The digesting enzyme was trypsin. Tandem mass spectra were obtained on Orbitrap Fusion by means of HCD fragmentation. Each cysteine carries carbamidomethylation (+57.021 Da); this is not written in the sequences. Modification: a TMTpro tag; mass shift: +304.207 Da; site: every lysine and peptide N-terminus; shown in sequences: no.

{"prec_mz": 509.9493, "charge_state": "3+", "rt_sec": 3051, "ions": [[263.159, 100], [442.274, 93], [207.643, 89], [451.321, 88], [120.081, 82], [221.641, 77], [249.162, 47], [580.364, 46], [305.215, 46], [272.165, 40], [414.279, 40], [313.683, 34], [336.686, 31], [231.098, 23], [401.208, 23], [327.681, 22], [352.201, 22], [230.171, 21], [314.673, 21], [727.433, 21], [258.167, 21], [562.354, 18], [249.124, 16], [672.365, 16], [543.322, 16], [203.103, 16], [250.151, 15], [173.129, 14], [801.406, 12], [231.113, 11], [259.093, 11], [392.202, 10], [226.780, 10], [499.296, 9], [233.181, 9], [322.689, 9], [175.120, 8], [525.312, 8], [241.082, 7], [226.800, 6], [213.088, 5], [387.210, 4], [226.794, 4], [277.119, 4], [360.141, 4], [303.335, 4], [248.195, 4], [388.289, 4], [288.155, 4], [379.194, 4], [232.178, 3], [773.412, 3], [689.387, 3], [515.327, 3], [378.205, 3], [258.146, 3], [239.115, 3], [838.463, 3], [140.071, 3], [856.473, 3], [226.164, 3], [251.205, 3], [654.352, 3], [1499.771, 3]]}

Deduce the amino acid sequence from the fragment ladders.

A neutral mass of 1526.826 Da follows from the precursor at m/z 509.9493 with charge 3+.

Here is the y series, read from the C-terminus and starting from water plus a proton (19.018):
y1 451.321: +432.303 = K(+304.21)
y2 580.364: +129.043 = E
y3 727.433: +147.069 = F
y4 856.473: +129.040 = E
Subtracting the last y ion from MH+: 671.36 = a gap of unknown composition

b ladder, starting at 1.007 for a proton, read from the N-terminus:
b1 442.274: +441.267 = H with the terminal +304.21
b2 543.322: +101.048 = T
b3 672.365: +129.043 = E
b4 801.406: +129.041 = E
MH+ minus water minus the last b ion: 708.42 = a gap of unknown composition

Calculated mass 1526.823 Da; matched peptide HTEEFEK.

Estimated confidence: almost certain
Annotated peaks: 451.321 (y1) | 226.164 (y1²⁺) | 580.364 (y2) | 727.433 (y3) | 856.473 (y4) | 442.274 (b1) | 221.641 (b1²⁺) | 543.322 (b2) | 272.165 (b2²⁺) | 672.365 (b3) | 336.686 (b3²⁺) | 801.406 (b4) | 401.208 (b4²⁺) | 562.354 (y2-H2O) | 838.463 (y4-H2O) | 525.312 (b2-H2O) | 263.159 (b2-H2O²⁺) | 654.352 (b3-H2O) | 327.681 (b3-H2O²⁺) | 392.202 (b4-H2O²⁺) | 414.279 (a1) | 515.327 (a2) | 773.412 (a4) | 203.103 (int(TE-CO)) | 213.088 (int(TE-H2O)) | 231.098 (int(TE)) | 241.082 (int(EE-H2O)) | 249.124 (int(EF-CO)) | 259.093 (int(EE)) | 277.119 (int(EF)) | 360.141 (int(TEE)) | 120.081 (F immonium) | 305.215 (cleaved tag)